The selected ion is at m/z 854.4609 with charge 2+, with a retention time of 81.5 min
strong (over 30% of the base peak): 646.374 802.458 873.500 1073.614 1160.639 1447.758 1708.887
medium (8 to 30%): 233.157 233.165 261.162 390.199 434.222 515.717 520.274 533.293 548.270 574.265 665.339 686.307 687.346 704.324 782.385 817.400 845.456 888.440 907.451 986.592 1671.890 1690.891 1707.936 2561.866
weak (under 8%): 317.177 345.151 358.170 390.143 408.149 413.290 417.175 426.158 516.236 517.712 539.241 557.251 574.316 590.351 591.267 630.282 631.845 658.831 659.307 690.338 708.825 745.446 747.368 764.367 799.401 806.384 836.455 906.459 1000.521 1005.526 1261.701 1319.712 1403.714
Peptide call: FLEGTSSIAGVLVDATK, probability 99%
Mods: none | Molecular formula: C76H126N18O26 | Explained intensity: 60% | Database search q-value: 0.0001 | Taxon: Bos taurus | Precursor neutral mass: 1706.907 Da
Assignments: a2 (233.165), b2 (261.162), b3 (390.199), y4 (434.222), a5 (520.274), y5 (533.293), b5 (548.270), y6 (646.374), b7-H2O (704.324), y7 (745.446), y8 (802.458), b8-H2O (817.400), precursor-H2O 2+ (845.456), y9 (873.500), b9-H2O (888.440), b9 (906.459), y10 (986.592), y11 (1073.614), y12 (1160.639), y13 (1261.701), y15 (1447.758)

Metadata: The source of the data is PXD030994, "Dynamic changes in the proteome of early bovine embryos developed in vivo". The origin of the sample is Bos taurus. Embryo pools lysed, reduced, alkylated and Trypsin/LysC digested with PreOmics iST kit; one embryo-equivalent (~300 ng) on Aurora C18 nanoLC column, 120 min gradient, timsTOF Pro DDA-PASEF; spectral counting quantification. Sample details: strain: Holstein (donor dams); material: pooled embryos; setting: developed in vivo; time: blastocyst. Proteins were cut into peptides with trypsin. Run on timsTOF Pro.